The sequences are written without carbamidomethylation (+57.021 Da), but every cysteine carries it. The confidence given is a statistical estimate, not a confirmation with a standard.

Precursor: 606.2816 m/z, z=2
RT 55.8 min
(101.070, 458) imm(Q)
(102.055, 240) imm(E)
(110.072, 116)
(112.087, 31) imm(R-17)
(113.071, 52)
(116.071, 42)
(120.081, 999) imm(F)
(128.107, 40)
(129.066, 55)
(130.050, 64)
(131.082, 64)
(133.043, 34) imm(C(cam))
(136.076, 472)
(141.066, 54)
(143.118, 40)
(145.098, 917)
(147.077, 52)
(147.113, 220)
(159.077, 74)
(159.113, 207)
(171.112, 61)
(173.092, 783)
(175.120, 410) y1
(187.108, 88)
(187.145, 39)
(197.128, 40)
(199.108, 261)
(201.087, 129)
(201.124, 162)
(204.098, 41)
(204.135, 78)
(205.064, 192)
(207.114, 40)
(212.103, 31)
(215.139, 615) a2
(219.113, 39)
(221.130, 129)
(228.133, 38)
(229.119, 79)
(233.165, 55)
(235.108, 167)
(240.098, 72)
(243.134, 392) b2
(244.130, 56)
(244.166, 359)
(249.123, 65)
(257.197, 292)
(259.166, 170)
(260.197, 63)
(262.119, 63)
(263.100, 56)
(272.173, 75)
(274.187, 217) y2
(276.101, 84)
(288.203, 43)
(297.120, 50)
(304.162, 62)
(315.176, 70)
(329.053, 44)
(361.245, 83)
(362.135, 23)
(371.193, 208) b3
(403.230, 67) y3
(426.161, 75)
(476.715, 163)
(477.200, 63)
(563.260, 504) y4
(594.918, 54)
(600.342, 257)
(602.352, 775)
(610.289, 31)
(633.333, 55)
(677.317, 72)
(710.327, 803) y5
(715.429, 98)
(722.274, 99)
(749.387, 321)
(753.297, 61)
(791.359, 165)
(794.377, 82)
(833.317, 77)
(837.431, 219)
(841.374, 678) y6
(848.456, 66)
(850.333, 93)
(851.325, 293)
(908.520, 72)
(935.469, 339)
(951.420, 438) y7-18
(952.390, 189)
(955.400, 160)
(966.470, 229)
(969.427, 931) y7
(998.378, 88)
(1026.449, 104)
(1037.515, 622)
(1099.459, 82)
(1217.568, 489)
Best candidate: LEQMFCEVR (0.99)
Mods: only the fixed ones
Molecular formula: C51H82N14O16S2
Calculated monoisotopic mass: 1210.5475 Da
Mass error: +1.0 ppm
Explained intensity: 37%
Bond coverage: 7 of 8
Source protein: LP24076p (nis, Q9VQ22)
Location: 473-481
Protein's organism: Drosophila melanogaster
Measured neutral mass: 1210.549 Da

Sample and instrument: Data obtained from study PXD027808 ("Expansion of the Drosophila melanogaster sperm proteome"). Sample source (organism): Drosophila melanogaster. Conditions of this sample: strain: w1118; material: sperm from seminal vesicles; time: 7 days old; medium: cornmeal medium. The protease used was trypsin. Measured on Q Exactive.